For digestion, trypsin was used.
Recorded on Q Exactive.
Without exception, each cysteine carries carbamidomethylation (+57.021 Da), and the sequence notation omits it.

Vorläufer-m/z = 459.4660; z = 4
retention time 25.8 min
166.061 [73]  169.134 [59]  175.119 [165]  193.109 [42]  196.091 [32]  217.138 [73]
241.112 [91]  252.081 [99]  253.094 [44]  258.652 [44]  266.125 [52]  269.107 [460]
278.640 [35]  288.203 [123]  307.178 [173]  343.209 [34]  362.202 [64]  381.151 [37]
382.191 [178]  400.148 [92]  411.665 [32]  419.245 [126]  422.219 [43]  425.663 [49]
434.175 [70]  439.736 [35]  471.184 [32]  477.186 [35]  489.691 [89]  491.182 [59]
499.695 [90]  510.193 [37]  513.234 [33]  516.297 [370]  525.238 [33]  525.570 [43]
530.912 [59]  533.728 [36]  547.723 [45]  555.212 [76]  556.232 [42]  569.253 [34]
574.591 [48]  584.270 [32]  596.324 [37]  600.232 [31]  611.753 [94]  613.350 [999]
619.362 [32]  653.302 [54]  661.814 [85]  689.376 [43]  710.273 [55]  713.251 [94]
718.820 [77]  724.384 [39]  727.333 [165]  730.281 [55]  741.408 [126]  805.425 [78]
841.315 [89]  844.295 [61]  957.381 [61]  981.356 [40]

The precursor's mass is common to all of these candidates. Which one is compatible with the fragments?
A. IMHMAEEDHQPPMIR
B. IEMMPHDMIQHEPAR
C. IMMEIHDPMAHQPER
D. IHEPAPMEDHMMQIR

A
The b and y ions that match come to 19 for A, 3 for B, 3 for C and 4 for D.

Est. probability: 99%
Marked peaks: y1 = 175.119, a2 = 217.138, internal-MH-CO = 241.112, internal-DH = 253.094, y4++ = 258.652, internal-HQ = 266.125, internal-MH = 269.107, y2 = 288.203, y5++ = 307.178, internal-DHQ = 381.151, b3 = 382.191, internal-MHM = 400.148, y3 = 419.245, y7++ = 439.736, internal-MHMA = 471.184, internal-EDHQ = 510.193, b4 = 513.234, y4 = 516.297, y13+++ = 530.912, b9++ = 547.723, y14+++ = 574.591, b5 = 584.270, y5-NH3 = 596.324, b10++ = 611.753, y5 = 613.350, y11-NH3++ = 653.302, y11++ = 661.814, y12-NH3++ = 718.820, y6-NH3 = 724.384, y12++ = 727.333, y6 = 741.408, b8 = 957.381